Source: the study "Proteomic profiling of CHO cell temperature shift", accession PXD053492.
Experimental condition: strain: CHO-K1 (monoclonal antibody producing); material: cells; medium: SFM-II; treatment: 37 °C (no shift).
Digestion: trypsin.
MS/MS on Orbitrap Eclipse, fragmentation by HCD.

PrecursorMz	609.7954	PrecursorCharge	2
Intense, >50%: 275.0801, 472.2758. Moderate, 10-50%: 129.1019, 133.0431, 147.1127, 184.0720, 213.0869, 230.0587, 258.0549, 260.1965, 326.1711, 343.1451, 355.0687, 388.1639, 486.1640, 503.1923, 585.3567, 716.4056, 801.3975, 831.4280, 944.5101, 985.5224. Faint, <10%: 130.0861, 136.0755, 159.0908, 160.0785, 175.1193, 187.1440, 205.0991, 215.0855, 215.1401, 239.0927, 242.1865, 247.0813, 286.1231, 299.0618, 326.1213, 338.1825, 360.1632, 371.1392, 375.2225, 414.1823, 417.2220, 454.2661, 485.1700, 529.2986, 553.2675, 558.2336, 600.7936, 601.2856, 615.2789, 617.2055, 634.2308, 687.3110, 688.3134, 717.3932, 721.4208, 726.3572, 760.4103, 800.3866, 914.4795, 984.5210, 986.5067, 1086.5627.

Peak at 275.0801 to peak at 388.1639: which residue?
Subtraction gives 113.0838, which matches the residue mass of leucine or isoleucine (L/I) (113.0841).

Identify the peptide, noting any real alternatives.
* C(+57.02)NLDMIPDLK (prob. 99%)

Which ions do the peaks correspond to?
129.1019: y1-18, 130.0861: y1-17, 133.0431: a1, 147.1127: y1, 213.0869: int. PD, 242.1865: y2-18, 258.0549: b2-17, 260.1965: y2, 275.0801: b2, 326.1711: int. IPD, 371.1392: b3-17, 375.2225: y3, 388.1639: b3, 454.2661: y4-18, 472.2758: y4, 486.1640: b4-17, 503.1923: b4, 585.3567: y5, 600.7936: parent-18^2, 601.2856: parent-17^2, 617.2055: b5-17, 634.2308: b5, 716.4056: y6, 831.4280: y7, 944.5101: y8

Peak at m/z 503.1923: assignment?
It is b4 at m/z 503.1923: the first 4 residues (CNLD), charge 1+.

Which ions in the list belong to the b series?
b2, b3, b4 and b5.